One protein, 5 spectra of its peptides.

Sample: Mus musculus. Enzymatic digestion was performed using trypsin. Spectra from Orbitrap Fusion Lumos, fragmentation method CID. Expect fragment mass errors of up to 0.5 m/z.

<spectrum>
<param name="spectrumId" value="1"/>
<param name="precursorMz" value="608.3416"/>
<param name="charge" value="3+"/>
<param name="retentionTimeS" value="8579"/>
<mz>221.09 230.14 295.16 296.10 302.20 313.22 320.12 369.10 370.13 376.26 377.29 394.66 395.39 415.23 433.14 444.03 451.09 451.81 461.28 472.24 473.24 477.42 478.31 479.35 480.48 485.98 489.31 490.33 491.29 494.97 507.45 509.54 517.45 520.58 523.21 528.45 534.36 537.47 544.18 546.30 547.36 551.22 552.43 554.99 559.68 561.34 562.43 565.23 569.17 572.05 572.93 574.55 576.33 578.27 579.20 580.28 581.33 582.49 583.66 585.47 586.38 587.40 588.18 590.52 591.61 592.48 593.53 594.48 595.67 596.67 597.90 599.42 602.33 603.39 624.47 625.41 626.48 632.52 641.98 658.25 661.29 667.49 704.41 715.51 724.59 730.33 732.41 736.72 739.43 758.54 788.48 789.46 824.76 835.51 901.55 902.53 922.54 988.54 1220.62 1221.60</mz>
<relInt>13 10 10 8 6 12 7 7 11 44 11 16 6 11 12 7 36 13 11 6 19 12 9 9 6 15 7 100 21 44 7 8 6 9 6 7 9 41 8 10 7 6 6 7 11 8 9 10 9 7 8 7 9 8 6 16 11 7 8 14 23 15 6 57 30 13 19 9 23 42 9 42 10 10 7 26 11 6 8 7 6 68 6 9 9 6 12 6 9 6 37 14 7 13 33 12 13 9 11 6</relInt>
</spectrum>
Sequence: [TMT6plex]-GQPLYLSCELNK[TMT6plex]
Confidence: 99%
Alternatives: none found
Fragment matches: 302.20 -> y3^2, 376.26 -> y1, 377.29 -> y1 isotope, 415.23 -> b2, 451.09 -> b6^2, 472.24 -> y2-H2O, 485.98 -> b7-H2O^2, 490.33 -> y2, 491.29 -> y2 isotope, 494.97 -> b7^2, 537.47 -> b8-H2O^2, 546.30 -> b8^2, 586.38 -> y3-NH3, 603.39 -> y3, 625.41 -> b4, 626.48 -> b4 isotope, 667.49 -> b10^2, 715.51 -> b11-H2O^2 or y4-NH3, 724.59 -> b11^2, 732.41 -> y4, 788.48 -> b5, 789.46 -> b5 isotope, 835.51 -> y5, 901.55 -> b6, 902.53 -> b6 isotope, 922.54 -> y6, 988.54 -> b7, 1220.62 -> b9, 1221.60 -> b9 isotope

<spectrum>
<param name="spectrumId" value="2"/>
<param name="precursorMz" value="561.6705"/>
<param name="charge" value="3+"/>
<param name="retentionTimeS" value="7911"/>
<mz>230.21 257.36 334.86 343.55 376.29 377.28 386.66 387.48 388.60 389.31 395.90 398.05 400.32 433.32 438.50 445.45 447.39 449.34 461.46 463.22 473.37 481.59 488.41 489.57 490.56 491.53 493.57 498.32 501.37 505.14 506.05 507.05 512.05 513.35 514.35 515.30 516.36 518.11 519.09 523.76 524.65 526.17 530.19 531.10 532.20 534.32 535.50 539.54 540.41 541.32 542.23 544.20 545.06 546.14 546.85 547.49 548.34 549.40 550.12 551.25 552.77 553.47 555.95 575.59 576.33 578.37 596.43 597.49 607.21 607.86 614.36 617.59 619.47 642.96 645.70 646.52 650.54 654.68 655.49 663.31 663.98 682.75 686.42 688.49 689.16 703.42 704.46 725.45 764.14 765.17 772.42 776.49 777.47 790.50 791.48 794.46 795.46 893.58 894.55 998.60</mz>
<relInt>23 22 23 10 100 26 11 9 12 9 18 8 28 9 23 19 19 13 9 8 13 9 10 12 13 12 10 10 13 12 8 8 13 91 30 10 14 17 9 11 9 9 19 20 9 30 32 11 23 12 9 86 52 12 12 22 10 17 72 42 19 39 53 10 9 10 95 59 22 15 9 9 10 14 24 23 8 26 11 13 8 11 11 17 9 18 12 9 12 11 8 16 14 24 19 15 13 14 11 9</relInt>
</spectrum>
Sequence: [TMT6plex]-AVPVPTVSW[Trp->Kynurenin]HK[TMT6plex]
Confidence: 90%
Alternatives: none found
Fragment matches: 376.29 -> y1, 377.28 -> y1 isotope, 398.05 -> b6^2, 400.32 -> b2, 445.45 -> y5^2, 447.39 -> b7^2, 513.35 -> y2, 514.35 -> y2 isotope, 535.50 -> y7-H2O^2, 544.20 -> y7^2, 555.95 -> parent-H2O^3, 578.37 -> b4-H2O, 596.43 -> b4, 654.68 -> b10^2, 686.42 -> y3-NH3, 703.42 -> y3, 772.42 -> y4-H2O, 790.50 -> y4, 794.46 -> b6, 893.58 -> b7

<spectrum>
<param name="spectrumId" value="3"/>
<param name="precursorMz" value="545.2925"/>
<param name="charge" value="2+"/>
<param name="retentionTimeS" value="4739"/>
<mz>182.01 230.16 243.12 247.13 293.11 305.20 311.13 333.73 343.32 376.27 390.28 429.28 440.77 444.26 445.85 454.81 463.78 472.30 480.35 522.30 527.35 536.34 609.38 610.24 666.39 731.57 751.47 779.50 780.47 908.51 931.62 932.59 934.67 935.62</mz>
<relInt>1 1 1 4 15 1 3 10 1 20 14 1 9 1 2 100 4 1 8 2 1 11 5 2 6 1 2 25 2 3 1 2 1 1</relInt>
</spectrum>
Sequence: [TMT6plex]-LHEGIEY
Confidence: 99%
Alternatives: none found
Fragment matches: 293.11 -> y2-H2O, 311.13 -> y2, 333.73 -> b4^2, 390.28 -> b5^2, 454.81 -> b6^2, 480.35 -> b2, 536.34 -> parent-H2O^2, 609.38 -> b3, 666.39 -> b4, 751.47 -> a5, 779.50 -> b5, 780.47 -> b5 isotope, 908.51 -> b6

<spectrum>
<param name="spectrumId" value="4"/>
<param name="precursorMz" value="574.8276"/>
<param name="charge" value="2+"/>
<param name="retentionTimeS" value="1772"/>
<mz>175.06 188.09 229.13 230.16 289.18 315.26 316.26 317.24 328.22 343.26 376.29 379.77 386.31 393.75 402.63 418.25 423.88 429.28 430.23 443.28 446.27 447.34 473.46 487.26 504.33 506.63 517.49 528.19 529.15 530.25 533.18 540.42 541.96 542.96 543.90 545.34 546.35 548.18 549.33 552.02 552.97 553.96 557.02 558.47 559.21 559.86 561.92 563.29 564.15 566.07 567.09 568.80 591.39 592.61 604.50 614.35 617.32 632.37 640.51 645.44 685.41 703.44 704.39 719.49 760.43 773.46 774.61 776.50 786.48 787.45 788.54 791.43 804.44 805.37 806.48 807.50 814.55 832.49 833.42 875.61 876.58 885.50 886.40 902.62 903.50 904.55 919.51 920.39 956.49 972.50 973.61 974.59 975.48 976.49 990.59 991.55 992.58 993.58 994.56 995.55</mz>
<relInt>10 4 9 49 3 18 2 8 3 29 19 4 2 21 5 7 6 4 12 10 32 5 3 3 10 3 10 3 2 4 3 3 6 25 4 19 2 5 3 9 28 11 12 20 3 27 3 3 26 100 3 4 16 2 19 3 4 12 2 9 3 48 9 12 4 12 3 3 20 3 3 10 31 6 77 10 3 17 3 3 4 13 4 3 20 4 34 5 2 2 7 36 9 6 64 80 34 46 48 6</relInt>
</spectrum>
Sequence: [TMT6plex]-SEVSATVAR
Confidence: 99%
Alternatives: none found
Fragment matches: 175.06 -> y1, 229.13 -> y2-NH3, 289.18 -> a1, 317.24 -> b1, 328.22 -> y3-NH3, 418.25 -> a2, 446.27 -> y4 or b2, 517.49 -> a3 or y5, 545.34 -> b3, 546.35 -> b3 isotope, 566.07 -> parent-H2O^2, 604.50 -> y6, 614.35 -> b4-H2O, 632.37 -> b4, 703.44 -> y7, 704.39 -> y7 isotope, 776.50 -> a6, 786.48 -> b6-H2O, 787.45 -> b6-H2O isotope, 804.44 -> b6, 805.37 -> b6 isotope, 814.55 -> y8-H2O, 832.49 -> y8, 833.42 -> y8 isotope, 885.50 -> b7-H2O, 886.40 -> b7-H2O isotope, 903.50 -> b7, 904.55 -> b7 isotope, 956.49 -> b8-H2O, 974.59 -> b8, 975.48 -> b8 isotope

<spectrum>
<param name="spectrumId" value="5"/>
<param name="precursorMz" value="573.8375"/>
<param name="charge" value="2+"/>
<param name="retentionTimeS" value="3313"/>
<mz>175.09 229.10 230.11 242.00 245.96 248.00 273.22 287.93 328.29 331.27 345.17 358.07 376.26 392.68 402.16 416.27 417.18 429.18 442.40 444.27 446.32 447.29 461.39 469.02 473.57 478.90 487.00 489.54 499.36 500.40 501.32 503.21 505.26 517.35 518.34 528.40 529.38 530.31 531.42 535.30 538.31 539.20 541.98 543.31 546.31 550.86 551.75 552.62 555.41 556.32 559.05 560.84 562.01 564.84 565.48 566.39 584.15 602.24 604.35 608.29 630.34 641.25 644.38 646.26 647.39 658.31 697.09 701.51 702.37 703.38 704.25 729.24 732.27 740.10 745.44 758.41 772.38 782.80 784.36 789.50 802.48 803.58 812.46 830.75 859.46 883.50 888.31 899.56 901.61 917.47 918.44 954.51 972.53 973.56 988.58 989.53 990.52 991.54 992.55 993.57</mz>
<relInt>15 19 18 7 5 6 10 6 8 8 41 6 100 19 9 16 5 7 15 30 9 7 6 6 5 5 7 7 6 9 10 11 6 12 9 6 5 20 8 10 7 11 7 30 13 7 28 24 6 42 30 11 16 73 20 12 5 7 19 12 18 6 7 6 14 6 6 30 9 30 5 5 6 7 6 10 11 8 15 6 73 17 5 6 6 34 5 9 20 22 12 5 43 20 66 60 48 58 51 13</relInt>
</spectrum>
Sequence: [TMT6plex]-DVVSATVAR
Confidence: 99%
Alternatives: none found
Fragment matches: 175.09 -> y1, 229.10 -> y2-NH3, 345.17 -> y3 or b1, 416.27 -> a2, 429.18 -> y4-NH3, 444.27 -> b2, 446.32 -> y4, 499.36 -> y5-H2O, 517.35 -> y5, 543.31 -> b3, 564.84 -> parent-H2O^2, 604.35 -> y6, 630.34 -> b4, 701.51 -> b5, 702.37 -> b5 isotope, 703.38 -> y7, 704.25 -> y7 isotope, 802.48 -> y8, 803.58 -> y8 isotope, 883.50 -> b7-H2O, 901.61 -> b7, 954.51 -> b8-H2O, 972.53 -> b8, 973.56 -> b8 isotope

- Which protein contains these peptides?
  Titin (Ttn, A2ASS6).